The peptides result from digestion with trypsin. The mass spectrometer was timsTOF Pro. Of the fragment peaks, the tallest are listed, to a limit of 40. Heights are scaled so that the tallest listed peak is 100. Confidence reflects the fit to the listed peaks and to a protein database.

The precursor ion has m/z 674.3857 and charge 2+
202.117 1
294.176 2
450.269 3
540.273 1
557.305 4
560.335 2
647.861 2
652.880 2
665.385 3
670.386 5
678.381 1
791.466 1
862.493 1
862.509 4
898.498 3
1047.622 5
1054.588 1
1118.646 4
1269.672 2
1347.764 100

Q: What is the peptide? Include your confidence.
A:
  TQAK[Carbamidomethyl]AIIDGVFK 90%

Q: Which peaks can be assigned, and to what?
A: 202.117 -> a2 | 294.176 -> y2 | 450.269 -> y4 | 540.273 -> b5-17 | 557.305 -> b5 | 665.385 -> prec-18(2+) | 670.386 -> b6 | 678.381 -> y6 | 791.466 -> y7 | 862.509 -> y8 | 898.498 -> b8 | 1047.622 -> y9 | 1054.588 -> b10 | 1118.646 -> y10 | 1347.764 -> prec

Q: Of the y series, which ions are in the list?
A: y2, y4, y6, y7, y8, y9 and y10.

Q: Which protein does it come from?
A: DNA-binding protein HU (CCNA_02416, A0A0H3CAE3), residues 20 to 31.

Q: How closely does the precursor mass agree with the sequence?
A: Theory gives m/z 674.3852; the error is then +0.8 ppm.